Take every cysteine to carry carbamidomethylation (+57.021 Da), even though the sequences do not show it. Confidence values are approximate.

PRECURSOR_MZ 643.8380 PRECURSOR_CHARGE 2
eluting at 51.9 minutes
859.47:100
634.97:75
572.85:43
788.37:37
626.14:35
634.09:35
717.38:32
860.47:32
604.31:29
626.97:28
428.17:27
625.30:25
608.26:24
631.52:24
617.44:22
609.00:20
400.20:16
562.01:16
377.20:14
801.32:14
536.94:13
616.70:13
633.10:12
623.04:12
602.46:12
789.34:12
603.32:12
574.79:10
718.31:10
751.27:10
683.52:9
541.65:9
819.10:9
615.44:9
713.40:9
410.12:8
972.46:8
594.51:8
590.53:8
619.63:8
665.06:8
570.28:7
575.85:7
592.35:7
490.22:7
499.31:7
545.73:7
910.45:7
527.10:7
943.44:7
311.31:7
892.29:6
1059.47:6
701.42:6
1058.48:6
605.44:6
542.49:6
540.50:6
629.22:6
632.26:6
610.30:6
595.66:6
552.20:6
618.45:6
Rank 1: AAN(deam)GIAALNLSDR, fairly high
Modifications: deamidation on N3; Chemical formula: C53H91N17O20; Precursor error: -0.9 ppm; Explained intensity: 51%; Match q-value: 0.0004; Order taken from the database: N3-G4, S11-R13
Labelled peaks: y3 (377.20), a5 (400.20), b5-18 (410.12), b5 (428.17), y4 (490.22), b6 (499.31), b7-18 (552.20), b7 (570.28), y11(2+) (572.85), y5 (604.31), y5 M+1 (605.44), y12(2+) (608.26), p-18(2+) (634.97), y6 (717.38), y6 M+1 (718.31), y7 (788.37), y7 M+1 (789.34), y8 (859.47), y8 M+1 (860.47), b10 (910.45), y9 (972.46)

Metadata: Protease: trypsin. Precursors were fragmented using CID. Fragment tolerance: 0.5 m/z.